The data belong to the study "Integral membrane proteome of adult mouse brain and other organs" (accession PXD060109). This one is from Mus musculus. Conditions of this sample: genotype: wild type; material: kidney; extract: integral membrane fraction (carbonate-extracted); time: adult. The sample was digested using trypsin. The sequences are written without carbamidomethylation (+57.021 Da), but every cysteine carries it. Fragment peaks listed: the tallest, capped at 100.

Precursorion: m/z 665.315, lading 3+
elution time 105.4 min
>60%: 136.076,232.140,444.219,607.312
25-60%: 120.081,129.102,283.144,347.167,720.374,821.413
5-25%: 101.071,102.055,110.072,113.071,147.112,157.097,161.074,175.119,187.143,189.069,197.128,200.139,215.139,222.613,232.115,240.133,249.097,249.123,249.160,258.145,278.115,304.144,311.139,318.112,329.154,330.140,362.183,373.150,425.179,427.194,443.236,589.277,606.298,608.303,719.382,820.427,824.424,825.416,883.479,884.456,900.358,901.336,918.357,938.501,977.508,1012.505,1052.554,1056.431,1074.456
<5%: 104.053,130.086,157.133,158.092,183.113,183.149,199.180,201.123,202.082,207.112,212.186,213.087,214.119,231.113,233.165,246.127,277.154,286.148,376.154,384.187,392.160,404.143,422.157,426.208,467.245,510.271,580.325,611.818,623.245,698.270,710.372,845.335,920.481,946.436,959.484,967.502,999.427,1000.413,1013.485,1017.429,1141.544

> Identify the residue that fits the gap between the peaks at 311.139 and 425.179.
The peaks are 114.040 apart, matching asparagine (N) with residue mass 114.043.

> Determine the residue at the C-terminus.
Arginine (R)

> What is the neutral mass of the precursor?
The expression (m/z − 1.00728) × 3 evaluates to 1992.923 Da.

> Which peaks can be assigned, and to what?
y4 at 444.219, immonium Y at 136.076, y2 at 232.140, y7 at 821.413, y3 at 347.167, immonium F at 120.081, y6 at 720.374, int GV-CO at 129.102, a2 at 283.144, y9 at 977.508, int TL-CO at 187.143, y1 at 175.119, y4++ at 222.613, int GVT-H2O at 240.133, int TL at 215.139, b2 at 311.139, int LY-CO at 249.160, b3 at 425.179, b10 at 1074.456, y4-NH3 at 427.194, b8 at 918.357, int GVT at 258.145, int GV at 157.097, y5++ at 304.144, b8-NH3 at 901.336, int YN at 278.115, y3-NH3 at 330.140, b10-H2O at 1056.431, b8-H2O at 900.358, immonium E at 102.055, y3-H2O at 329.154, int TL-H2O at 197.128, y4-H2O at 426.208, int VT-H2O at 183.113, b9 at 1017.429, int PN(+0.98) at 213.087, int VT at 201.123, b9-NH3 at 1000.413, int LY at 277.154, b6 at 698.270, int NS at 202.082, b5-H2O at 623.245, y1-NH3 at 158.092, y9-H2O at 959.484, b9-H2O at 999.427, y8 at 920.481, int GVG at 214.119

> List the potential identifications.
FYNSEGYGVGVTLYPN(+0.98)GR (secure, 99%)